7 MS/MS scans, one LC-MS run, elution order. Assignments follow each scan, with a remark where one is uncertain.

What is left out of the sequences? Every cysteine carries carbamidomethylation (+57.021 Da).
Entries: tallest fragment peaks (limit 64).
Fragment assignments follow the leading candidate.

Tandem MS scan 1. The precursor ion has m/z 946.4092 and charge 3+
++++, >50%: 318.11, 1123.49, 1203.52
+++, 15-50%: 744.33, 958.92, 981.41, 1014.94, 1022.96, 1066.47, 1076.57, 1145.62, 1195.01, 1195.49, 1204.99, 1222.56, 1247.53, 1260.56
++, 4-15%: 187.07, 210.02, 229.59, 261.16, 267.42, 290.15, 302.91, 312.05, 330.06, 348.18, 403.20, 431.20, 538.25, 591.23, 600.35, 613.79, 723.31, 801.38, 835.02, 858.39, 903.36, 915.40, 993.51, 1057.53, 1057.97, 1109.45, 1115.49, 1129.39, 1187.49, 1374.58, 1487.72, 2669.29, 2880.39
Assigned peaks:
261.16	y2 +NK
348.18	y3 +S
723.31	y7
981.41	y10 +GSN
1109.45	y11 +Q
1374.58	y13 +QH
744.33	y14++ +L
858.39	y16++ +DI
915.40	y17++ +N
958.92	y18++ +S
1022.96	y19++ +Q
1066.47	y20++ +S
1123.49	y21++ +N
1203.52	y22++ +C
187.07	b2 +AD
318.11	b3 +M
431.20	b4 +L
591.23	b5 +C
1057.97	y20-NH3++
1195.01	y22-NH3++
403.20	a4
Ranking:
1. ADMLCNSQSNDILQHQGSNCGGTSNK selected as M+1 90%
Theoretical neutral mass: 2835.1970 Da | Bonds covered: 16 of 25 | Source protein: Gamma-taxilin (TXLNG, Q9NUQ3) | Species: Homo sapiens

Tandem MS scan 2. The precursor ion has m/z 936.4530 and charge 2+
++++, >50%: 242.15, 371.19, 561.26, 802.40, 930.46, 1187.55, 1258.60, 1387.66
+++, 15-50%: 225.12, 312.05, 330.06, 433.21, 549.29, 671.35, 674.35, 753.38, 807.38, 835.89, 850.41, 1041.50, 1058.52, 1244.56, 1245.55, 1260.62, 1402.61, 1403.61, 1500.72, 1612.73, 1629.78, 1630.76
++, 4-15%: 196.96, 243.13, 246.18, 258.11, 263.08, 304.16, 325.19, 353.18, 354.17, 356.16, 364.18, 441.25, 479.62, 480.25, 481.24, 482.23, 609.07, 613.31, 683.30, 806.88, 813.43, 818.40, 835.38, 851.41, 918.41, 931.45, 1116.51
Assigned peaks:
304.16	y2 +ER
433.21	y3 +E
561.26	y4 +Q
674.35	y5 +I
802.40	y6 +Q
930.46	y7 +Q
1058.52	y8 +Q
1187.55	y9 +E
1258.60	y10 +A
1387.66	y11 +E
1500.72	y12 +L
1629.78	y13 +E
242.15	b2 +LQ
371.19	b3 +E
613.31	b5 +LE
1041.50	y8-NH3
1612.73	y13-NH3
806.88	y13-NH3++
225.12	b2-NH3
353.18	b3-H2O
354.17	b3-NH3
243.13	int. EL
258.11	int. QE
807.38	y13-NH3++ iso1
Ranking:
1. LQELEAEQQQIQEER selected as M+1 90%
Theoretical neutral mass: 1869.9068 Da | Bonds covered: 12 of 14 | Source protein: A-kinase anchor protein 9 (AKAP9, Q99996) | Species: Homo sapiens

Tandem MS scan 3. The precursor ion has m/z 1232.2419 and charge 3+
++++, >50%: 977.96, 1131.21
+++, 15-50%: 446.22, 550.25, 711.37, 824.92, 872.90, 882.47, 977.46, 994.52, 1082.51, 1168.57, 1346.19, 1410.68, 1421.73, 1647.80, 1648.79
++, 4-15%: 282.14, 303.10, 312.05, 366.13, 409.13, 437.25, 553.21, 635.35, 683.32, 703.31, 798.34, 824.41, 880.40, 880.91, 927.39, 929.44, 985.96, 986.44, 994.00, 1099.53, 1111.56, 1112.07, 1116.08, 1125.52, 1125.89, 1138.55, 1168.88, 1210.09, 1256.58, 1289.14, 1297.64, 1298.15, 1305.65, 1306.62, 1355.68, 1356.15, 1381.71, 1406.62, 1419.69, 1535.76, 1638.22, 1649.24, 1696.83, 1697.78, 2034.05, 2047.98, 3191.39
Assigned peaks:
446.22	y4
882.47	y9
1421.73	y15
711.37	y15++
1647.80	y17 +PE
824.41	y17++
994.00	y20++ +PLE
1297.64	y25++
1131.21	y32+++
1289.14	y25-NH3++
1410.68	y27-NH3++
282.14	int. PPS
437.25	int. PGPGK
683.32	int. PPSCIQ
1298.15	y25++ iso1
1648.79	y17 iso1
Ranking:
1. (+43.01)-MEPPSCIQDEPFPHPLEPEPGVSAQPGPGKPSDK 60%
2. another sequence or form 40%

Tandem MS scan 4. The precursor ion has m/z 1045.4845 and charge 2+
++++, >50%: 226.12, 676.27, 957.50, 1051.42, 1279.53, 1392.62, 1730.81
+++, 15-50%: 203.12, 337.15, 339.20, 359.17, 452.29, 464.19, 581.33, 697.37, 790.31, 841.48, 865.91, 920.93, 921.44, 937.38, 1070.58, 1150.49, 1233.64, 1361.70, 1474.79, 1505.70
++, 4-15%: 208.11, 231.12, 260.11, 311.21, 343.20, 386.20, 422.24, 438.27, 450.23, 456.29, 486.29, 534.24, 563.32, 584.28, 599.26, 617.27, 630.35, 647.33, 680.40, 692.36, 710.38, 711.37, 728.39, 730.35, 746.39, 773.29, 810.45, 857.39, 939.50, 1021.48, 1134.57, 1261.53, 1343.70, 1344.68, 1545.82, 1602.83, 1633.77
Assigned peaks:
464.19	y3 +CER
676.27	y5 +PD
790.31	y6 +N
937.38	y7 +F
1051.42	y8 +N
1150.49	y9 +V
1279.53	y10 +E
1392.62	y11 +L
1505.70	y12 +I
1633.77	y13 +Q
1730.81	y14 +P
865.91	y14++
231.12	b2 +VM
359.17	b3 +Q
584.28	b5 +PQ
697.37	b6 +I
810.45	b7 +L
773.29	y6-NH3
1261.53	y10-H2O
857.39	y14-NH3++
920.93	y15-H2O++
203.12	a2
226.12	int. QP
260.11	int. MQ
339.20	int. PQI
452.29	int. PQIL
581.33	int. PQILE
921.44	y15-H2O++ iso1
Ranking:
1. VMQPQILEVNFNPDCER selected as M+1 90%
Theoretical neutral mass: 2087.9768 Da | Bonds covered: 12 of 16 | Source protein: Tubulin--tyrosine ligase-like protein 12 (TTLL12, Q14166) | Species: Homo sapiens

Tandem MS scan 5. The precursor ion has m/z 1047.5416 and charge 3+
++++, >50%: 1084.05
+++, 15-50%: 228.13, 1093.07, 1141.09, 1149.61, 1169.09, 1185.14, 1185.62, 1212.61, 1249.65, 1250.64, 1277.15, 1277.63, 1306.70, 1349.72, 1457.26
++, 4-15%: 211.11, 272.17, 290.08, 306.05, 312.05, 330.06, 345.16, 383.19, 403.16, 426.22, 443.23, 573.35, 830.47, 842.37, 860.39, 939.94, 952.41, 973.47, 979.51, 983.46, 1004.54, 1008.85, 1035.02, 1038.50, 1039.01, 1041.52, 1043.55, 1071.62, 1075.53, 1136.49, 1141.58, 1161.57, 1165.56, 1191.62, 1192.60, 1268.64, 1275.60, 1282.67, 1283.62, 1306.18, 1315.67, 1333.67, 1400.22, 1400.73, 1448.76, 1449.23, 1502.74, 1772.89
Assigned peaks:
573.35	y5
830.47	y8 +SAV
1071.62	y10 +QL
1772.89	y17
979.51	y19++ +NA
1043.55	y20++ +Q
1093.07	y21++ +V
1149.61	y22++ +I
1185.14	y23++ +A
1249.65	y24++ +E
1306.18	y25++ +L
1349.72	y26++ +S
1400.22	y27++ +T
1457.26	y28++ +N
228.13	b2 +VQ
443.23	b4 +NT
1035.02	y20-NH3++
1084.05	y21-H2O++
1141.09	y22-NH3++
1448.76	y28-NH3++
211.11	b2-NH3
1400.73	y27++ iso1
Ranking:
1. VQNTSLEAIVQNASSDNQGIQLSAVQAARK 90%
Theoretical neutral mass: 3139.6222 Da | Bonds covered: 14 of 29 | Source protein: Importin subunit alpha-3 (KPNA4, O00629) | Species: Homo sapiens

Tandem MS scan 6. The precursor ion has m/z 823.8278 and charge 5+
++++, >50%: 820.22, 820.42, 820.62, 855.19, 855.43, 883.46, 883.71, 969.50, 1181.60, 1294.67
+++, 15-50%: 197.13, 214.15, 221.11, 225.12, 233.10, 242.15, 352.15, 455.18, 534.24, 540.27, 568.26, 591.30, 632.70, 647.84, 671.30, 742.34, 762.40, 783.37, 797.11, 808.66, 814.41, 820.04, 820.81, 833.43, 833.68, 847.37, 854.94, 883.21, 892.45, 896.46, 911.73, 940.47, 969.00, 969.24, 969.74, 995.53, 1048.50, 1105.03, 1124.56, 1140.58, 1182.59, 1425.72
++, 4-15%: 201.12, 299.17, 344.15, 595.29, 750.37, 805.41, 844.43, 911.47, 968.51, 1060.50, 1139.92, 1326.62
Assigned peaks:
534.24	y4
671.30	y5 +H
742.34	y6 +A
855.43	y7 +I
968.51	y8 +L
892.45	y15++
242.15	b2 +QI
225.12	b2-NH3
455.18	b4-NH3
568.26	b5-NH3
214.15	a2
820.22	p-NH3^5
344.15	int. IDD
820.42	p-NH3^5 iso1
820.62	p-NH3^5 iso2
Ranking:
1. QIDDILSVASVRPAVLQVECHPYLAQNELIAHCQAR selected as M+1 40%
2. Q(+0.98)IDDILSVASVRPAVLQVECHPYLAQNELIAHCQAR 10%
3. QIDDILSVASVRPAVLQ(+0.98)VECHPYLAQNELIAHCQAR 5%
4. another sequence or form 45%

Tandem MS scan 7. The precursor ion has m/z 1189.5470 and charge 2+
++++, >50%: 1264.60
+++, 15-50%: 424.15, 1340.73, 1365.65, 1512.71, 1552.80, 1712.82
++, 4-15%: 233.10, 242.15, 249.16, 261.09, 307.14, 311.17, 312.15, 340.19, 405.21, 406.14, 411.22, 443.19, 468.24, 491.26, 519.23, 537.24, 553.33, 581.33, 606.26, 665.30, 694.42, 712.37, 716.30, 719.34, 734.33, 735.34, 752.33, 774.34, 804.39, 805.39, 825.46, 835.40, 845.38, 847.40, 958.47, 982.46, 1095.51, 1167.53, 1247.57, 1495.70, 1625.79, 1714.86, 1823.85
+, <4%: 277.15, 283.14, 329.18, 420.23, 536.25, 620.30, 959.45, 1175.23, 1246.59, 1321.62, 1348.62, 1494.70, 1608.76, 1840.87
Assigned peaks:
307.14	y2 +CK
420.23	y3 +L
491.26	y4 +A
620.30	y5 +E
835.40	y7 +TN
982.46	y8 +F
1167.53	y10 +GQ
1264.60	y11 +P
1365.65	y12 +T
1512.71	y13 +F
1625.79	y14 +L
1712.82	y15 +S
1840.87	y16 +Q
261.09	b2 +EM
424.15	b3 +Y
537.24	b4 +L
665.30	b5 +Q
752.33	b6 +S
1246.59	y11-H2O
1247.57	y11-NH3
1348.62	y12-NH3
1494.70	y13-H2O
1495.70	y13-NH3
1608.76	y14-NH3
804.39	y14-H2O++
1823.85	y16-NH3
406.14	b3-H2O
519.23	b4-H2O
847.40	b7-H2O
1095.51	b9-H2O
233.10	a2
242.15	int. LQ
249.16	int. YL-CO
277.15	int. YL
283.14	int. PGQ
311.17	int. LQS-H2O
329.18	int. LQS
405.21	int. YLQ
536.25	int. MYLQ
Ranking:
1. EMYLQSLFTPGQFTNEALCK selected as M+1 90%
Theoretical neutral mass: 2376.1130 Da | Bonds covered: 15 of 19 | Source protein: Nuclear pore complex protein Nup160 (NUP160, Q12769) | Species: Homo sapiens

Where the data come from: Organism of origin: Homo sapiens. Experimental condition: material: cell lysate tryptic digest; method: 1D RP UHPLC-MS/MS, 480 min gradient. Enzymatic digestion was performed using trypsin. The experiment used HCD for fragmentation.